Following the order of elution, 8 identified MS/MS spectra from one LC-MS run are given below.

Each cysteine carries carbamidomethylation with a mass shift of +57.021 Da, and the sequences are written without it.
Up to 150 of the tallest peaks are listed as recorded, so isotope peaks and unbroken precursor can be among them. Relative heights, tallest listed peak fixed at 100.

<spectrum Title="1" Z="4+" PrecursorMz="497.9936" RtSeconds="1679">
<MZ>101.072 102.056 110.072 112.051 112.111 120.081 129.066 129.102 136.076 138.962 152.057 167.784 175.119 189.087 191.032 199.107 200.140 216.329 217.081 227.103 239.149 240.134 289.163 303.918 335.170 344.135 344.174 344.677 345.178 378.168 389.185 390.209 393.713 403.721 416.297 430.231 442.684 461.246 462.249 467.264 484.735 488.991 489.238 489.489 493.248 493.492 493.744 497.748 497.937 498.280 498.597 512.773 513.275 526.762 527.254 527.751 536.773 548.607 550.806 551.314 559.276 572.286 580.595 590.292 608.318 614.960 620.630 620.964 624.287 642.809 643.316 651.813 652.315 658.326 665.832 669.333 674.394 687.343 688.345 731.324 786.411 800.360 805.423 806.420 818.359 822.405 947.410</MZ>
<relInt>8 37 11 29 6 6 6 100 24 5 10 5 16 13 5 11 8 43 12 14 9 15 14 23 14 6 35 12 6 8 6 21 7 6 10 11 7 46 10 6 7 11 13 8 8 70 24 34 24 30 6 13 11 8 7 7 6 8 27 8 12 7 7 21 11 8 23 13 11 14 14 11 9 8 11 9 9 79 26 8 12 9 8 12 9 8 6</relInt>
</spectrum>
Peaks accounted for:
  175.119 y1+ +R
  289.163 y2+ +N
  390.209 y3+ +T
  461.246 y4+ +A
  590.292 y5+ +E
  687.343 y6+ +P
  344.174 y6++
  786.411 y7+ +V
  393.713 y7++
  658.326 y12++
  200.140 b2+ +KA
  430.231 b4+ +TE
  559.276 b5+ +E
  731.324 b7+ +DG
  818.359 b8+ +S
  947.410 b9+ +E
  651.813 b12++ +QKV
  572.286 y5-H2O+
  669.333 y6-H2O+
  335.170 y6-H2O++
  512.773 y9-H2O++
  642.809 b12-H2O++
  493.492 precursor-H2O++++
  493.744 precursor-NH3++++
  189.087 int(SE-CO)
  199.107 int(PE-CO)
  217.081 int(SE)
  227.103 int(PE)
  101.072 imm(Q)
  102.056 imm(E)
  344.677 y6++ iso1
  345.178 y6++ iso2
  462.249 y4+ iso1
  513.275 y9-H2O++ iso1
  643.316 b12-H2O++ iso1
  652.315 b12++ iso1
  688.345 y6+ iso1
Likeliest peptide: KATEEDGSEQKVPEATNR
Match probability: 99%
Theoretical neutral mass: 1987.9447 Da | Backbone bonds with an ion: 14 of 17 | Neutral mass: 1987.945 Da | Stretches of unproven order: K1-A2, T3-E4, Q10-K11

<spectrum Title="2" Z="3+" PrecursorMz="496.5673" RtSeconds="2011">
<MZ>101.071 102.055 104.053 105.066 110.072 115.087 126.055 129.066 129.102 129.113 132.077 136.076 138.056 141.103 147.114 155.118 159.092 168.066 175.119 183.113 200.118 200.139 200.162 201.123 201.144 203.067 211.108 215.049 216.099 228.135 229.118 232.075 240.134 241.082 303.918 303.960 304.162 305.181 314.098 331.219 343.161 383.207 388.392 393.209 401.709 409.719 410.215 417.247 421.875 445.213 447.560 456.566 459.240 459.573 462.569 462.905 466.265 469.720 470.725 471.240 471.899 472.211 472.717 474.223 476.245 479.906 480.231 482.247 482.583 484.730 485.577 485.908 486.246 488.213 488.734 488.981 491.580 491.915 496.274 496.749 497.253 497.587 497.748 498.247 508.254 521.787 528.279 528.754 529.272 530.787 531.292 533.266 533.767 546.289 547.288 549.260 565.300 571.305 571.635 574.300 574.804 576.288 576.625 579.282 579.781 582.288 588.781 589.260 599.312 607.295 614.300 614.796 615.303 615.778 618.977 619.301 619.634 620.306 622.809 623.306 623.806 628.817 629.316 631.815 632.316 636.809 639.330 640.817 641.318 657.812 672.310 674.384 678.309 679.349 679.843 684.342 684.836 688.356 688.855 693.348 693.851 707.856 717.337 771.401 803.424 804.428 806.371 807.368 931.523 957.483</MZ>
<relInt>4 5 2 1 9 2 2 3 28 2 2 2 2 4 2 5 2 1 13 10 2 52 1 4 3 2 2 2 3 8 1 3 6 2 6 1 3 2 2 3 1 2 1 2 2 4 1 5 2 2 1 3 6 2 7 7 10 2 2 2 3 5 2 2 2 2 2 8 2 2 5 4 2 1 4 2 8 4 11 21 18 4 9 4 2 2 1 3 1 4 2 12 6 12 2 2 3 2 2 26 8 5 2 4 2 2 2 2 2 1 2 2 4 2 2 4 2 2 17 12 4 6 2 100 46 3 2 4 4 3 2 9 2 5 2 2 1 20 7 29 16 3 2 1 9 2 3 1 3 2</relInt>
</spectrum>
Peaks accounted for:
  175.119 y1+ +R
  549.260 y5+
  678.309 y6+ +E
  806.371 y7+ +Q
  472.211 y8++ +H
  528.754 y9++ +L
  579.282 y10++ +T
  628.817 y11++ +V
  232.075 b2+ +AC
  101.071 imm(Q)
  102.055 imm(E)
  110.072 imm(H)
  129.113 imm(R)
  472.717 y8++ iso1
  579.781 y10++ iso1
  629.316 y11++ iso1
  807.368 y7+ iso1
Likeliest peptide: ACVTLHQEEASSR
Match probability: 90%
Theoretical neutral mass: 1486.6834 Da | Backbone bonds with an ion: 8 of 12 | Neutral mass: 1486.680 Da | Stretches of unproven order: A1-C2, E9-S12

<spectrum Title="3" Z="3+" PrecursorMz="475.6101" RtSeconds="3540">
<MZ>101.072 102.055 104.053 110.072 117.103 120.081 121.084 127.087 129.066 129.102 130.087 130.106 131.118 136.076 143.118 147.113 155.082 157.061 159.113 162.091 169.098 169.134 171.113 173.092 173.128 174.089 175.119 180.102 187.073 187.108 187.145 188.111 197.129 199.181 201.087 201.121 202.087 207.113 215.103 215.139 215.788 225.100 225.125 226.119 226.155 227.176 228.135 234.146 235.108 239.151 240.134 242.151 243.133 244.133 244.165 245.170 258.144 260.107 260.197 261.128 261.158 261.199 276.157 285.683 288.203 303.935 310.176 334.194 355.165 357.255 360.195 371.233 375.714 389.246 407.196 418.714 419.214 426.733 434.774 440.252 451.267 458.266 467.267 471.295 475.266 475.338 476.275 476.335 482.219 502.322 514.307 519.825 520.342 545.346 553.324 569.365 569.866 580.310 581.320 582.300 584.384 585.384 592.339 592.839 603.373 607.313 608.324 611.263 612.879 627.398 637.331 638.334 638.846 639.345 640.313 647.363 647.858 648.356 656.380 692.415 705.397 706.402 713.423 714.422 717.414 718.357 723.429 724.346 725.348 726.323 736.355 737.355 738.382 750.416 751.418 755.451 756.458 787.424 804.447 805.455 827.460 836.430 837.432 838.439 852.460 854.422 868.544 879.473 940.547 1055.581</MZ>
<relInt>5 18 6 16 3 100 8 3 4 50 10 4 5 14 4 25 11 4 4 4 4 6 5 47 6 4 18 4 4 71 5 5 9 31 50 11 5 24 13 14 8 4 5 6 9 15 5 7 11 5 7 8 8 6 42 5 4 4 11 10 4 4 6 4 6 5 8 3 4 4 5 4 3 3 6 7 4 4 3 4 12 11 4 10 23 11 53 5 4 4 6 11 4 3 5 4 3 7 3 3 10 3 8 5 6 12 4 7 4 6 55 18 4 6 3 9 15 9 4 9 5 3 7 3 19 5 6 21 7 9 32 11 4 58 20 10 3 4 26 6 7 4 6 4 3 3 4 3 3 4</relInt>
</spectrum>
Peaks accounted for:
  147.113 y1+ +K
  244.165 y2+ +P
  357.255 y3+ +L
  471.295 y4+ +N
  584.384 y5+ +L
  713.423 y6+ +E
  827.460 y7+ +N
  940.547 y8+ +I
  1055.581 y9+ +D
  592.339 y10++ +K
  656.380 y11++ +Q
  242.151 b2+ +IQ
  129.102 y1-H2O+
  130.087 y1-NH3+
  226.155 y2-H2O+
  647.363 y11-H2O++
  647.858 y11-NH3++
  225.125 b2-NH3+
  467.267 b4-H2O+
  101.072 imm(Q)
  102.055 imm(E)
  130.106 y1-H2O+ iso1
  245.170 y2+ iso1
  585.384 y5+ iso1
  592.839 y10++ iso1
  648.356 y11-NH3++ iso1
  714.422 y6+ iso1
Likeliest peptide: IQKDINELNLPK
Match probability: 90%
Theoretical neutral mass: 1423.8035 Da | Backbone bonds with an ion: 11 of 11 | Neutral mass: 1423.808 Da | Stretches of unproven order: none

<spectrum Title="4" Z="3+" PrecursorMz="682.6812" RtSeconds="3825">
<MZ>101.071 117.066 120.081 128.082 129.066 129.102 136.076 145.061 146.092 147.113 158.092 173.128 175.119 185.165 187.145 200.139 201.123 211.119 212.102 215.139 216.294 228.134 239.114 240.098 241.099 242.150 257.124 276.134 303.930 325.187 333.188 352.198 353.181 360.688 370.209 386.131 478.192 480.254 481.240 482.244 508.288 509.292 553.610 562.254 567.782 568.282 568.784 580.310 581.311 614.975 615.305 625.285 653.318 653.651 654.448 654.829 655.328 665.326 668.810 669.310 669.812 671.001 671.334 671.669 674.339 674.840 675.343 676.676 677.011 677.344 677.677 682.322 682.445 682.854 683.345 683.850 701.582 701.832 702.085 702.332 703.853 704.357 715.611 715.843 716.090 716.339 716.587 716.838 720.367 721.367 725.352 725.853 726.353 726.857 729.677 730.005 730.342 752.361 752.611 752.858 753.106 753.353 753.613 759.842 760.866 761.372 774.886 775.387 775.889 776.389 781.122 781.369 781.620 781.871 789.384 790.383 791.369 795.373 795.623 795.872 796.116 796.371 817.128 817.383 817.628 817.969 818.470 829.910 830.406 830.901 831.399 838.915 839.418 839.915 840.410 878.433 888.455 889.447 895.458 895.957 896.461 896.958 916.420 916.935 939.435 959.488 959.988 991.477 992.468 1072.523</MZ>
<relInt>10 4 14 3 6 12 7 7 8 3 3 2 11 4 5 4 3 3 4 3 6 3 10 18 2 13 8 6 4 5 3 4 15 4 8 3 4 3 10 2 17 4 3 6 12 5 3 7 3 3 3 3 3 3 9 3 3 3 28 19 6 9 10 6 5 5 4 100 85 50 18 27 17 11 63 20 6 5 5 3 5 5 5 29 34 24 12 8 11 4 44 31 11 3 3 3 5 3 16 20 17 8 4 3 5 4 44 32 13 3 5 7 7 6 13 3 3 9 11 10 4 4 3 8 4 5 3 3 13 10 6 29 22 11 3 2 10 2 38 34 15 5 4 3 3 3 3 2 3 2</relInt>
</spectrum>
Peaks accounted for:
  175.119 y1+ +R
  508.288 y4+ +VAY
  720.367 y6+ +PD
  360.688 y6++
  567.782 y9++ +REE
  668.810 y11++ +SD
  725.352 y12++ +I
  774.886 y13++ +V
  838.915 y14++ +Q
  895.458 y15++ +L
  959.488 y16++ +Q
  257.124 b2+ +QQ
  370.209 b3+ +L
  158.092 y1-NH3+
  829.910 y14-H2O++
  830.406 y14-NH3++
  239.114 b2-H2O+
  240.098 b2-NH3+
  352.198 b3-H2O+
  353.181 b3-NH3+
  480.254 b4-H2O+
  481.240 b4-NH3+
  580.310 b5-NH3+
  654.829 b11-H2O++
  655.328 b11-NH3++
  703.853 b12-NH3++
  760.866 b13-H2O++
  101.071 a1+
  676.676 precursor-H2O+++
  173.128 int(IS-CO)
  200.139 int(QV-CO)
  201.123 int(IS)
  228.134 int(QV)
  242.150 int(QL)
  136.076 imm(Y)
  241.099 b2-NH3+ iso1
  482.244 b4-NH3+ iso1
  509.292 y4+ iso1
  568.282 y9++ iso1
  568.784 y9++ iso2
  581.311 b5-NH3+ iso1
  669.310 y11++ iso1
  669.812 y11++ iso2
  677.011 precursor-H2O+++ iso1
  677.344 precursor-H2O+++ iso2
  677.677 precursor-H2O+++ iso3
  704.357 b12-NH3++ iso1
  721.367 y6+ iso1
  725.853 y12++ iso1
  726.353 y12++ iso2
  726.857 y12++ iso3
  761.372 b13-H2O++ iso1
  775.387 y13++ iso1
  775.889 y13++ iso2
  776.389 y13++ iso3
  830.901 y14-NH3++ iso1
  831.399 y14-NH3++ iso2
  839.418 y14++ iso1
  839.915 y14++ iso2
  840.410 y14++ iso3
  895.957 y15++ iso1
  896.461 y15++ iso2
  896.958 y15++ iso3
  959.988 y16++ iso1
Likeliest peptide: QQLQVISDREEPDVAYR
Match probability: 99%
Theoretical neutral mass: 2045.0178 Da | Backbone bonds with an ion: 10 of 16 | Neutral mass: 2045.022 Da | Stretches of unproven order: S7-D8, R9-E11, P12-D13, V14-Y16

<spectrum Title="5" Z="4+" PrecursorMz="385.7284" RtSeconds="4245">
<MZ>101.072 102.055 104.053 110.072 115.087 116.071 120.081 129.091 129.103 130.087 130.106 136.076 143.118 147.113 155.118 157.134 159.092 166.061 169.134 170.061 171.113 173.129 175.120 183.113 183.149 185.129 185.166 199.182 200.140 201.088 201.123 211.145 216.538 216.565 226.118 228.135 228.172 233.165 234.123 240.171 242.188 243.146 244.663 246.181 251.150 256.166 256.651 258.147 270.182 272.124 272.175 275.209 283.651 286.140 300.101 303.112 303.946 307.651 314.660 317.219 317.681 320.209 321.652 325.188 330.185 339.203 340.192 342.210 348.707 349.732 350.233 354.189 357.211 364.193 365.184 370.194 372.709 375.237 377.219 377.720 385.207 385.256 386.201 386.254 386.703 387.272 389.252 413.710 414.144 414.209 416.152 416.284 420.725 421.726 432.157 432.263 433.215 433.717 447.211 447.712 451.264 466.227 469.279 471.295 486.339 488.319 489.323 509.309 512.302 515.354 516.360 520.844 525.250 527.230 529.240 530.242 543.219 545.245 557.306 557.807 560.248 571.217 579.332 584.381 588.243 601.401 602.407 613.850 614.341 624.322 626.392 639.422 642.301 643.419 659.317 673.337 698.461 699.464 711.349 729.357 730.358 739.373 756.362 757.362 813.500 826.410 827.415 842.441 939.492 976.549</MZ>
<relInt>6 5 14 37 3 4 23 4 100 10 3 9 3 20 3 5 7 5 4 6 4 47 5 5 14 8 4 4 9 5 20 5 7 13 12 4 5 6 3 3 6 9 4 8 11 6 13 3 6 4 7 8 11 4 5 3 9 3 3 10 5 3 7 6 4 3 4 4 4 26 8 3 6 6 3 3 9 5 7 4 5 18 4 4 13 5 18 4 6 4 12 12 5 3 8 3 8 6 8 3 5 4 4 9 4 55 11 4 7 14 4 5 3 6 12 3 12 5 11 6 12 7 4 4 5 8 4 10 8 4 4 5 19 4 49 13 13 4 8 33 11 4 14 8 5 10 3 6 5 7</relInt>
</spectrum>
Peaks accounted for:
  147.113 y1+ +K
  275.209 y2+ +K
  389.252 y3+ +N
  488.319 y4+ +V
  244.663 y4++
  601.401 y5+ +I
  698.461 y6+ +P
  349.732 y6++
  976.549 y8+ +YD
  557.306 y9++ +H
  613.850 y10++ +L
  201.123 b2+ +LS
  842.441 b7+
  939.492 b8+ +P
  129.103 y1-H2O+
  130.087 y1-NH3+
  471.295 y4-NH3+
  584.381 y5-NH3+
  183.113 b2-H2O+
  173.129 a2+
  451.264 int(SLLH)
  529.240 int(LHYD)
  110.072 imm(H)
  136.076 imm(Y)
  130.106 y1-H2O+ iso1
  350.233 y6++ iso1
  489.323 y4+ iso1
  530.242 int(LHYD) iso1
  557.807 y9++ iso1
  602.407 y5+ iso1
  699.464 y6+ iso1
Likeliest peptide: LSLLHYDPIVNKK
Match probability: 99%
Theoretical neutral mass: 1538.8821 Da | Backbone bonds with an ion: 10 of 12 | Neutral mass: 1538.884 Da | Stretches of unproven order: L1-S2, Y6-D7

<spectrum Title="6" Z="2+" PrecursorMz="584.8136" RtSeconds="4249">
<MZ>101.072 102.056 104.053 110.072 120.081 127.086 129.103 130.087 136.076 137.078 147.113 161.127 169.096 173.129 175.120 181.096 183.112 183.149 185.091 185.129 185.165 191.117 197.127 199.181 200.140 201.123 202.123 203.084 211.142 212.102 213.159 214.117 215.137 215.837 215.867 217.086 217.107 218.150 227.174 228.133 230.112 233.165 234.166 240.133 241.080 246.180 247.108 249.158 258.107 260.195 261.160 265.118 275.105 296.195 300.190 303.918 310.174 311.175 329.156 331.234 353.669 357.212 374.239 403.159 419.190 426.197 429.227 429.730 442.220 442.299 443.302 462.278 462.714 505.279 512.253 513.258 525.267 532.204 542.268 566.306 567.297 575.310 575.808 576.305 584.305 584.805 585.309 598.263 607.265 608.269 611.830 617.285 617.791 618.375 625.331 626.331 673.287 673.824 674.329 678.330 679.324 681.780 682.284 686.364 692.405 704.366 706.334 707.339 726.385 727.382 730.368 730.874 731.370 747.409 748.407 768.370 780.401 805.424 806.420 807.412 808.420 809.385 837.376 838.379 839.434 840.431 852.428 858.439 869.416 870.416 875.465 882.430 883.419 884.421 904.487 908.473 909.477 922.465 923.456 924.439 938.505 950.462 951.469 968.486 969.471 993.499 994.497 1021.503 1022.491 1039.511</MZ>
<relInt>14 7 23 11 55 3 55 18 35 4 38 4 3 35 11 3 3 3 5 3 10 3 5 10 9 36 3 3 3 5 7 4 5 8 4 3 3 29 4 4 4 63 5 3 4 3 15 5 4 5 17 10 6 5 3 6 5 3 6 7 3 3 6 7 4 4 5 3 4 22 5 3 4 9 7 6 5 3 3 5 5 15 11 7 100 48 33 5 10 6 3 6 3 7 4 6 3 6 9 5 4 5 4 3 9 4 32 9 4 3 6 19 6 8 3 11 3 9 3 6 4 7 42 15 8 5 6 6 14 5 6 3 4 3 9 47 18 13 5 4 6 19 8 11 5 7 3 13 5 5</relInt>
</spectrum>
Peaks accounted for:
  147.113 y1+ +K
  246.180 y2+ +V
  442.299 y4+ +PV
  692.405 y6+ +SY
  807.412 y7+ +D
  908.473 y8+ +T
  261.160 b2+ +FI
  923.456 b8+
  129.103 y1-H2O+
  130.087 y1-NH3+
  233.165 a2+
  296.195 int(PVV)
  120.081 imm(F)
  136.076 imm(Y)
  137.078 imm(Y) iso1
  234.166 a2+ iso1
  443.302 y4+ iso1
  808.420 y7+ iso1
  909.477 y8+ iso1
Likeliest peptide: FITDSYPVVK
Match probability: 90%
Theoretical neutral mass: 1167.6176 Da | Backbone bonds with an ion: 6 of 9 | Neutral mass: 1167.613 Da | Stretches of unproven order: F1-I2, S5-Y6, P7-V8

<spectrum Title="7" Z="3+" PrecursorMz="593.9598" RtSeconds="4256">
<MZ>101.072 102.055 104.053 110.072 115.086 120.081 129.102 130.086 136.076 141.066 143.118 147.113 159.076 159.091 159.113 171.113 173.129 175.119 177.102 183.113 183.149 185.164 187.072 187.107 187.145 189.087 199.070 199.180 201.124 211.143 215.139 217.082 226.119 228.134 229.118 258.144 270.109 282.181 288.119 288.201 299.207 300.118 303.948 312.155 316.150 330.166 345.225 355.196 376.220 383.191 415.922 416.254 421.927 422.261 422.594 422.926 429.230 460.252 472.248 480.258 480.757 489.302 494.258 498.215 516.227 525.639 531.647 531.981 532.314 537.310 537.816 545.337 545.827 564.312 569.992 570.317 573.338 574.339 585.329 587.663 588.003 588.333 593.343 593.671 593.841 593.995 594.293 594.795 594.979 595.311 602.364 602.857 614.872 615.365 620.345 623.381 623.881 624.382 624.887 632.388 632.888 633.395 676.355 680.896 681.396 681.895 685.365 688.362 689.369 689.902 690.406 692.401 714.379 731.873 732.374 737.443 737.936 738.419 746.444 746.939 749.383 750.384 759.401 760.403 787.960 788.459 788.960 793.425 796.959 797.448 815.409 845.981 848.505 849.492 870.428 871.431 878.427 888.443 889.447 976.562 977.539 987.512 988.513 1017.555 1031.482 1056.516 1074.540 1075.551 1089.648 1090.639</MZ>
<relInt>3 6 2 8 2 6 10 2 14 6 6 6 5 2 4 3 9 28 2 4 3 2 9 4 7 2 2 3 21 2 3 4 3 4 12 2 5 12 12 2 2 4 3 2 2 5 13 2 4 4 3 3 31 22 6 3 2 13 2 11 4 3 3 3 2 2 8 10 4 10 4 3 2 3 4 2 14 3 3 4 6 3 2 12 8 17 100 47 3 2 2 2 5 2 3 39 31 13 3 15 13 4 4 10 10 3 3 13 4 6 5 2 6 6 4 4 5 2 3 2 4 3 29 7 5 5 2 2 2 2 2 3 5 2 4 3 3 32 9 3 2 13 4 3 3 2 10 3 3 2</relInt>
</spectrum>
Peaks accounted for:
  147.113 y1+ +K
  376.220 y3+ +TQ
  489.302 y4+ +L
  620.345 y5+ +M
  749.383 y6+ +E
  878.427 y7+ +E
  201.124 b2+ +SI
  472.248 b4+ +RD
  585.329 b5+ +I
  714.379 b6+ +E
  815.409 b7+ +T
  1031.482 b9+ +SE
  129.102 y1-H2O+
  130.086 y1-NH3+
  258.144 y2-NH3+
  183.113 b2-H2O+
  173.129 a2+
  101.072 imm(Q)
  102.055 imm(E)
  104.053 imm(M)
  750.384 y6+ iso1
Likeliest peptide: SIRDIETSEEMLTQK
Match probability: 90%
Theoretical neutral mass: 1778.8720 Da | Backbone bonds with an ion: 11 of 14 | Neutral mass: 1778.858 Da | Stretches of unproven order: S1-I2, R3-D4, T13-Q14

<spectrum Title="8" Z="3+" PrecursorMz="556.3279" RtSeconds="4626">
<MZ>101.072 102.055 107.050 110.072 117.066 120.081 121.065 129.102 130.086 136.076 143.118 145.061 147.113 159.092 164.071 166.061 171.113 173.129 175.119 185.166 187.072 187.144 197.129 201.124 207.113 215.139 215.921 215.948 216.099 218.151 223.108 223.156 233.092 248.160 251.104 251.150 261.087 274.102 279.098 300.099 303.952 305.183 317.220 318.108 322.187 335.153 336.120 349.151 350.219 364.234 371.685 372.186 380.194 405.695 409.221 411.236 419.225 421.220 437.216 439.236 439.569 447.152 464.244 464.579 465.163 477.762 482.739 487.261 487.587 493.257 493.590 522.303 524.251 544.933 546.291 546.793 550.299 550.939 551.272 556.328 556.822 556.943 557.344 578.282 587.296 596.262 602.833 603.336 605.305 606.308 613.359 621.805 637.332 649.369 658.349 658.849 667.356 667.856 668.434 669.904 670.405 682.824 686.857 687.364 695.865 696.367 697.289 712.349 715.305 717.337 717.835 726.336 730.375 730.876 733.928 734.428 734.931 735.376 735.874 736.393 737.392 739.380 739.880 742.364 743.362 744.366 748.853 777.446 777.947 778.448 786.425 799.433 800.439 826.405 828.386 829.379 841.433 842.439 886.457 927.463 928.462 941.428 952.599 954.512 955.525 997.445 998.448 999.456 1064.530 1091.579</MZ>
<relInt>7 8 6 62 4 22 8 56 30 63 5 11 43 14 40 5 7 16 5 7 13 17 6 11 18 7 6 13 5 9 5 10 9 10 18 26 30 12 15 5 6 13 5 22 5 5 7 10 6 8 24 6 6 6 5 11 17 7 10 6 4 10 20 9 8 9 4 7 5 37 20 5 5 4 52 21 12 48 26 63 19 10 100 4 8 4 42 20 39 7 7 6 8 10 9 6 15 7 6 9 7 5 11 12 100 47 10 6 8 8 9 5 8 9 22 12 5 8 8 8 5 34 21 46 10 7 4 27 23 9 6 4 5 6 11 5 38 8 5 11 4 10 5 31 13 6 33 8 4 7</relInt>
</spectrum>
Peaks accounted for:
  147.113 y1+ +K
  248.160 y2+ +T
  668.434 y6+
  952.599 y8+ +QR
  613.359 y10++ +CL
  669.904 y11++ +L
  733.928 y13++ +GA
  777.446 y14++ +S
  201.124 b2+ +LS
  129.102 y1-H2O+
  130.086 y1-NH3+
  173.129 a2+
  556.328 precursor+++
  101.072 imm(Q)
  670.405 y11++ iso1
  734.428 y13++ iso1
  734.931 y13++ iso2
  777.947 y14++ iso1
  778.448 y14++ iso2
Likeliest peptide: LSGALCLQRPPLITK
Match probability: 90%
Theoretical neutral mass: 1665.9600 Da | Backbone bonds with an ion: 8 of 14 | Neutral mass: 1665.962 Da | Stretches of unproven order: G3-A4, C6-L7, Q8-R9, P10-I13

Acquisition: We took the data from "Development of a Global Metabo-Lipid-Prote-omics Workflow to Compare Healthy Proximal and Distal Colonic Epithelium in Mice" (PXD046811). The specimen is from Mus musculus. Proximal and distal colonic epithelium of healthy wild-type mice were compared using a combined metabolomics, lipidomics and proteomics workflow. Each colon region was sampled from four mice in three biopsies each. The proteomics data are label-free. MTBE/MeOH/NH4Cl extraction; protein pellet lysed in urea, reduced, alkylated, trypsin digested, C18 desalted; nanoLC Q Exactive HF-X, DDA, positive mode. The sample: genotype: wild type; health: healthy. The protein sample was treated with trypsin for digestion. Fragmentation by HCD; spectra measured on Q Exactive HF-X.